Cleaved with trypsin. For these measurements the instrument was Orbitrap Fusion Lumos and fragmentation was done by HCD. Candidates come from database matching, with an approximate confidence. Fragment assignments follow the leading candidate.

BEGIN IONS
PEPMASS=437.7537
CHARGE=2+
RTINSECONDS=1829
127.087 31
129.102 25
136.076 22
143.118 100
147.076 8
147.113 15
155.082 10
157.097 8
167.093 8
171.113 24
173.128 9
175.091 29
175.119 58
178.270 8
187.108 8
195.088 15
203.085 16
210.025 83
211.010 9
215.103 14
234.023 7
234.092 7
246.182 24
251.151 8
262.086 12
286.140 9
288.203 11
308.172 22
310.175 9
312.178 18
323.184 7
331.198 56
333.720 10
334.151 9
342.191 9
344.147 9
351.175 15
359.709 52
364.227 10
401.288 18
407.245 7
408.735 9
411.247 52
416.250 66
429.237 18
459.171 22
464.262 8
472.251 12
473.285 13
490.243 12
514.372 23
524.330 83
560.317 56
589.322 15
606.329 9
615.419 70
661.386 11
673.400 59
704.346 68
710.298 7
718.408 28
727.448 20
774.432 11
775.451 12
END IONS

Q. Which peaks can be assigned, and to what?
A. 524.330 -> y4, 175.119 -> y1, 331.198 -> y5^2+, 411.247 -> y3, 359.709 -> y6^2+, 718.408 -> y6, 129.102 -> a1, 308.172 -> int(GHL), 429.237 -> precursor-17^2+, 312.178 -> y2, 351.175 -> b3, 661.386 -> y5, 464.262 -> b4, 157.097 -> b1, 323.184 -> a3

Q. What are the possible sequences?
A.
- (carb)-LGHLVHR [85%]
- another sequence or form [15%]

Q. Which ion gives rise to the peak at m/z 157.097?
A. m/z 157.097 is labelled b1, which refers to the first residue (L), charge 1+.

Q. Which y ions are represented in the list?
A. y1, y2, y3, y4, y5 and y6.